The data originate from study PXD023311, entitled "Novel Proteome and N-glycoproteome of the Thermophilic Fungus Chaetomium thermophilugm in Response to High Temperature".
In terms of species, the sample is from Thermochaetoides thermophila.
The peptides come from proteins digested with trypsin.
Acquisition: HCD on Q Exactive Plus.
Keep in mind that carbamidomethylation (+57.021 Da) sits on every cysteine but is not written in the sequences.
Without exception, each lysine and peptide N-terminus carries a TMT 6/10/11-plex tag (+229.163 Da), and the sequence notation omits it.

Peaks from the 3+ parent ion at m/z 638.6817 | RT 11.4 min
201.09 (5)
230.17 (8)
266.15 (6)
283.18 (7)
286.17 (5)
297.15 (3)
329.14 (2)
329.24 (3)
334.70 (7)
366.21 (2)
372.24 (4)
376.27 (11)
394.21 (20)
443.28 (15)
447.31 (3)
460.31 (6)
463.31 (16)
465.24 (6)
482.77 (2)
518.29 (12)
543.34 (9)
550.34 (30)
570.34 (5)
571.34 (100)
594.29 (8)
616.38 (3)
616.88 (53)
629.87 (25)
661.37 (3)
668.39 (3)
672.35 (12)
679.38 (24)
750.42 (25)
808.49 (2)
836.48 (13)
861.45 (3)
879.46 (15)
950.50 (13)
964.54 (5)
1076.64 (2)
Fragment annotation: 201.09 AE internal, 230.17 whole tag, 266.15 PPA internal, 297.15 AQP internal, 329.14 QAE internal, 372.24 b(2)+, 376.27 y(1)+, 394.21 AQPP internal, 443.28 b(3)+, 463.31 y(2)+, 465.24 PPAQA internal, 543.34 a(4)+, 550.34 y(3)+, 571.34 b(4)+, 594.29 PPAQAE internal, 661.37 y(4)-H2O+, 668.39 b(5)+, 672.35 y(11)++, 679.38 y(4)+, 750.42 y(5)+, 808.49 a(7)+, 836.48 b(7)+, 861.45 y(6)-H2O+, 879.46 y(6)+, 950.50 y(7)+, 964.54 b(8)+
Top hit: AAAQPPAQAEAESSK
Assignment confidence: high, 99%
Elemental formula: C76[13C]8H138N20[15N]2O28
Theoretical neutral mass: 1913.0260 Da
Precursor error: -1.4 ppm
Explained intensity: 73%
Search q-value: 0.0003
From protein: General negative regulator of transcription subunit (CTHT_0046170, G0S9K1)
Protein positions: 421-435
Taxon: Chaetomium thermophilum
Neutral mass: 1913.023 Da